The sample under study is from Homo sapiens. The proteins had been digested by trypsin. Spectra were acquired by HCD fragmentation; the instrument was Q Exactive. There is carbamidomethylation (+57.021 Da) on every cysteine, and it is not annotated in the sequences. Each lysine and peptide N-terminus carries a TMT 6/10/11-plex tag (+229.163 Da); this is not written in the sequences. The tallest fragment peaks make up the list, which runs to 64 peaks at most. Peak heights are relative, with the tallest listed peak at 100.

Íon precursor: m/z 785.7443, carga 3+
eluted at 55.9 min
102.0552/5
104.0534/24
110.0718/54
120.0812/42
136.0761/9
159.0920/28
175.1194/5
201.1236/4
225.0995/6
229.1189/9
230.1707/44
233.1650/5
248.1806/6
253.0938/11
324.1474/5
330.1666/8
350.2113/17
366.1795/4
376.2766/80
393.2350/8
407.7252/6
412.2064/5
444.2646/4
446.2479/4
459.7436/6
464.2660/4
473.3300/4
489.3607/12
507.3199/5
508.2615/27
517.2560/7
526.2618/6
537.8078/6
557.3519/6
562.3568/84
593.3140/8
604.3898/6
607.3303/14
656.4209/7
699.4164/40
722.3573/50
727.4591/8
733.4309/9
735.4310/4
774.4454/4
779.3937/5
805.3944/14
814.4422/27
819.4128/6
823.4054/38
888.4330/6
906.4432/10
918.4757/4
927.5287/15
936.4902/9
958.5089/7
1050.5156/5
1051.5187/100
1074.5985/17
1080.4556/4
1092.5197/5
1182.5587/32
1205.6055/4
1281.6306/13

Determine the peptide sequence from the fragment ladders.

From precursor m/z 785.7443 and charge 3+, the neutral mass comes to 2354.211 Da.

We read the y series from the C-terminus, starting from water plus a proton (19.018):
y1 376.2766: +357.2588 = K(+229.16)
y2 562.3568: +186.0802 = W
y3 699.4164: +137.0596 = H
y4 814.4422: +115.0258 = D
y5 927.5287: +113.0865 = L/I
y6 1074.5985: +147.0698 = F
Gap between the last y ion and the whole peptide (MH+): 1280.62 = a stretch that the mass alone does not identify

Start at 1.007 (a proton) and follow the b series from the N-terminus:
b1 393.2350: +392.2277 = Y with the terminal +229.16
b2 508.2615: +115.0265 = D
b3 607.3303: +99.0688 = V
b4 722.3573: +115.0270 = D
b5 823.4054: +101.0481 = T
b6 936.4902: +113.0848 = L/I
b7 1051.5187: +115.0285 = D
b8 1182.5587: +131.0400 = M
b9 1281.6306: +99.0719 = V

Result: YDVDTLDMVFLDHWK, 2354.202 Da (calculated). Caveat: nothing in these steps tells L from I.

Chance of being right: 99%
Fragment ions: 376.2766 (y(1)) | 562.3568 (y(2)) | 699.4164 (y(3)) | 350.2113 (y(3)++) | 814.4422 (y(4)) | 407.7252 (y(4)++) | 927.5287 (y(5)) | 464.2660 (y(5)++) | 1074.5985 (y(6)) | 393.2350 (b(1)) | 508.2615 (b(2)) | 607.3303 (b(3)) | 722.3573 (b(4)) | 823.4054 (b(5)) | 936.4902 (b(6)) | 1051.5187 (b(7)) | 1182.5587 (b(8)) | 1281.6306 (b(9)) | 805.3944 (b(5)-H2O) | 918.4757 (b(6)-H2O) | 888.4330 (b(13)-H2O++) | 201.1236 (internal LD-CO) | 225.0995 (internal DH-CO) | 229.1189 (internal LD) | 253.0938 (internal DH) | 324.1474 (internal HW) | 330.1666 (internal DTL) | 366.1795 (internal LDH) | 104.0534 (immonium M) | 110.0718 (immonium H) | 120.0812 (immonium F) | 136.0761 (immonium Y) | 159.0920 (immonium W) | 230.1707 (cleaved tag)